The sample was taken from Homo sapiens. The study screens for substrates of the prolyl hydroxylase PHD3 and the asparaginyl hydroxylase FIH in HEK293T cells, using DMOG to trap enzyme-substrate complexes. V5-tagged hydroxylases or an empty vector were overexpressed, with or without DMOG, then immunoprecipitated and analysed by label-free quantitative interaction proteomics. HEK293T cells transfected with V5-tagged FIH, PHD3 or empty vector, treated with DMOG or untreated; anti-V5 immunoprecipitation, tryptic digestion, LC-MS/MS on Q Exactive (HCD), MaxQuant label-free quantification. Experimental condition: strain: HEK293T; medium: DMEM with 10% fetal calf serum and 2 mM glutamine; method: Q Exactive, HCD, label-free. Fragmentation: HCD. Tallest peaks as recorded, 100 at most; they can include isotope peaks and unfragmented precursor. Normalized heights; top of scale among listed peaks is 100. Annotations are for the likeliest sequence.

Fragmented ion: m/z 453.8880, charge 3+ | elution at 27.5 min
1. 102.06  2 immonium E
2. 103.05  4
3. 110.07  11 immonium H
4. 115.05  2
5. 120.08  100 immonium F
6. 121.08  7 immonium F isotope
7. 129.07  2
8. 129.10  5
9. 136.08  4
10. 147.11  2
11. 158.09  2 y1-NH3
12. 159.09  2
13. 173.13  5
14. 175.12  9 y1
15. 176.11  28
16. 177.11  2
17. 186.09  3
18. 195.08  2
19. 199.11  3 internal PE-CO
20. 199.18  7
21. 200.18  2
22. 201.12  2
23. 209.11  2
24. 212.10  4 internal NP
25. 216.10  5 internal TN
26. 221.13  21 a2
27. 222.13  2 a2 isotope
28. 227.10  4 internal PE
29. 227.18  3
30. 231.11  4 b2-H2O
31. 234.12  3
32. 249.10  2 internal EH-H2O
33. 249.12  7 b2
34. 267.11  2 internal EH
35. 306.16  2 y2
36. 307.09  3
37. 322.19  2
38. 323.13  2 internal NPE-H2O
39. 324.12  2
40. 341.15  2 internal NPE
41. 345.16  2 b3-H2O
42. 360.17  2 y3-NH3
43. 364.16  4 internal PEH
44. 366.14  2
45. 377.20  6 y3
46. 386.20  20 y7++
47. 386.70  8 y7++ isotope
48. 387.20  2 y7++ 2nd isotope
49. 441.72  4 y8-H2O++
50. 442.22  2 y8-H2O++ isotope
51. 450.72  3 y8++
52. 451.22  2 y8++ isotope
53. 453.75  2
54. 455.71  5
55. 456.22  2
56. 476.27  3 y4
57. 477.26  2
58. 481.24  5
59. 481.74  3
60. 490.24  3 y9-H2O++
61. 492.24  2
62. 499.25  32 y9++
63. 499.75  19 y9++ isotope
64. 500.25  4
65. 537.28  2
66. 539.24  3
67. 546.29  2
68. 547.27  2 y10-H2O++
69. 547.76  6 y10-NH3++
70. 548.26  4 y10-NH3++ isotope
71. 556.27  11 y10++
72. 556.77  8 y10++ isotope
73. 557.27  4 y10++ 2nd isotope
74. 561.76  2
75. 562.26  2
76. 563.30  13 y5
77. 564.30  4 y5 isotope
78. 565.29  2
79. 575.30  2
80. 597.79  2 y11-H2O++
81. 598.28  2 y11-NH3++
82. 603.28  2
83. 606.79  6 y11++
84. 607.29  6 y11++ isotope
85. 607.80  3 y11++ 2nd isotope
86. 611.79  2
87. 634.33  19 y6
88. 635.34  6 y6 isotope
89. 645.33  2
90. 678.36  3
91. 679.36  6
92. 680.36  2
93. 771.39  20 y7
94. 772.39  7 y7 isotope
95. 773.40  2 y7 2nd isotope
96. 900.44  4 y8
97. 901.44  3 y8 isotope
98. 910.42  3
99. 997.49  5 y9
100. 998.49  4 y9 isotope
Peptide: FTNPEHASVAMR [high]
Molecular formula: C58H90N18O18S | Calculated monoisotopic mass: 1358.6401 Da | Error: +1.5 ppm | Backbone bonds with an ion: 11 of 11 | Protein match: RNA-binding protein 3 (RBM3, P98179) | Location: 54-65 | Species: Homo sapiens